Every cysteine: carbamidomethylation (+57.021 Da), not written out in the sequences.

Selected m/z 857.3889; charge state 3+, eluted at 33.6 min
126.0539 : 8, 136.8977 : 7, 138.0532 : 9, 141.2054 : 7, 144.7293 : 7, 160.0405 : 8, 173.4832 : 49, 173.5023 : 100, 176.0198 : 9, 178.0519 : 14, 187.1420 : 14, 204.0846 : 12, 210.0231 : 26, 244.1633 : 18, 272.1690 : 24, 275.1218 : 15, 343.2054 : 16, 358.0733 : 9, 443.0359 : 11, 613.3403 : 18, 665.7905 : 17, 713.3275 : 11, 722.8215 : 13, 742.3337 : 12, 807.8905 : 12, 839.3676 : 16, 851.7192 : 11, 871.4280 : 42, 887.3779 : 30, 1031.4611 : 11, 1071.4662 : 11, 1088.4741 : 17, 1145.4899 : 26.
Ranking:
1) GRPQSGGSGLGGDGGGGAGGCGGGSGGGVAPR: 90%
PTMs: only the fixed ones
Elemental formula: C98H160N40O40S
Bond coverage: 9 of 31
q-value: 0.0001
Organism: Mus musculus
Observed mass: 2569.145 Da
Order not shown by the fragments: G1-D13, G16-A18, G22-S25, G26-V29, P31-R32
Assigned peaks:
ion	m/z
y2	272.17
y3	343.21
y7	613.34
y17++	665.79
b18++	713.33
y19++	722.82
p-NH3+++	851.72
y11	871.43
y12	1031.46
y13-NH3	1071.47
y13	1088.47
y14	1145.49

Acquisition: Organism(s): Mus musculus. Protease used: trypsin. MS/MS on Orbitrap Fusion Lumos, fragmentation by HCD.